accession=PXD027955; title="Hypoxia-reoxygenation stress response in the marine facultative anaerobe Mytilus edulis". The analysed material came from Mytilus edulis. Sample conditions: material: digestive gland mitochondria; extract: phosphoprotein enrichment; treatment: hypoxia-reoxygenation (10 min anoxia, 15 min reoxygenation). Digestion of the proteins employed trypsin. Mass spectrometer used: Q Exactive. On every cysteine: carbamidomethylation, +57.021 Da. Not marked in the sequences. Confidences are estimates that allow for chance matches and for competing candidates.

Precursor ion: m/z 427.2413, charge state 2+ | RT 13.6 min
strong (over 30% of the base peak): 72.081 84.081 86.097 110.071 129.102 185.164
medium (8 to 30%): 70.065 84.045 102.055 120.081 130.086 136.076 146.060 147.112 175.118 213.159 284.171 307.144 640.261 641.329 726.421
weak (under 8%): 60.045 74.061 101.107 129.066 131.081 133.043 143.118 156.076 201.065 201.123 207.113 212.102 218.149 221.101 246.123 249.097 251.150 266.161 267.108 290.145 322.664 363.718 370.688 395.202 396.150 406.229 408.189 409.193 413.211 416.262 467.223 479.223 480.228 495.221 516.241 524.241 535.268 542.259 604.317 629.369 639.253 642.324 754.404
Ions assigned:
* 147.112 = y1 +K
* 284.171 = y2 +H
* 413.211 = y3 +E
* 542.259 = y4 +E
* 641.329 = y5 +V
* 754.404 = y6 +L
* 213.159 = b2 +VL
* 129.102 = y1-H2O
* 130.086 = y1-NH3
* 266.161 = y2-H2O
* 395.202 = y3-H2O
* 524.241 = y4-H2O
* 185.164 = a2
* 249.097 = internal-EH-H2O
* 267.108 = internal-EH
* 396.150 = internal-EEH
* 495.221 = internal-VEEH
* 72.081 = immonium V
* 84.045 = immonium E-H2O
* 84.081 = immonium K-NH3
* 86.097 = immonium L/I
* 101.107 = immonium K
* 102.055 = immonium E
* 110.071 = immonium H
Peptide call: VLVEEHK
Chance of being right: 0.99
Also possible: none
Formula: C38H64N10O12
Calculated mass: 852.4705 Da
Precursor mass error: -2.9 ppm
Protein: Uncharacterized protein (MEDL_62037, A0A8S3UXP8)
Protein positions: 160-166
Precursor neutral mass: 852.468 Da
Order not shown by the fragments: none